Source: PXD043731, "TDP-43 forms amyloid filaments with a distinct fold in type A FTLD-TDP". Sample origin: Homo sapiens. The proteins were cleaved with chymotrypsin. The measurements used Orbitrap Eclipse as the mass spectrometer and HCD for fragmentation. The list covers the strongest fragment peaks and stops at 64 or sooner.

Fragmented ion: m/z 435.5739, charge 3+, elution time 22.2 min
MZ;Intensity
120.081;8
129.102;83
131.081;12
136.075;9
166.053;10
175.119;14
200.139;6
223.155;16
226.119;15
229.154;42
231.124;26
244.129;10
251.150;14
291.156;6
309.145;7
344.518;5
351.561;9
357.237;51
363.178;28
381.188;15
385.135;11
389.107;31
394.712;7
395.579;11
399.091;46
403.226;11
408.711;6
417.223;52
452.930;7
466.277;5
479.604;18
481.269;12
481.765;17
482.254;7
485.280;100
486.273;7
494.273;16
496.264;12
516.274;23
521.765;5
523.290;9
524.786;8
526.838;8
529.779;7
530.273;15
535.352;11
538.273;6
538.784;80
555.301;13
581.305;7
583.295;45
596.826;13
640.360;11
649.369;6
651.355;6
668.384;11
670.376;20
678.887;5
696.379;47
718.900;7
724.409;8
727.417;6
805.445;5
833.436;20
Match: DKHISPRQNPL
Confidence: 0.99
Alternatives: -
Modifications: none; Calculated monoisotopic mass: 1303.6997 Da; Mass error: +0.1 ppm; Protein's organism: Homo sapiens; Observed mass: 1303.700 Da; Residues whose order the peaks leave open: D1-K2, P6-Q8, P10-L11
Fragment annotation: 226.12 [b2-H2O], 229.15 [y2], 244.13 [b2], 291.16 [b5++], 363.18 [b3-H2O], 381.19 [b3], 466.28 [a4], 481.77 [b8++], 494.27 [b4], 496.26 [int PRQN], 529.78 [b9-H2O++], 530.27 [b9-NH3++], 538.78 [b9++], 581.31 [b5], 724.41 [y6]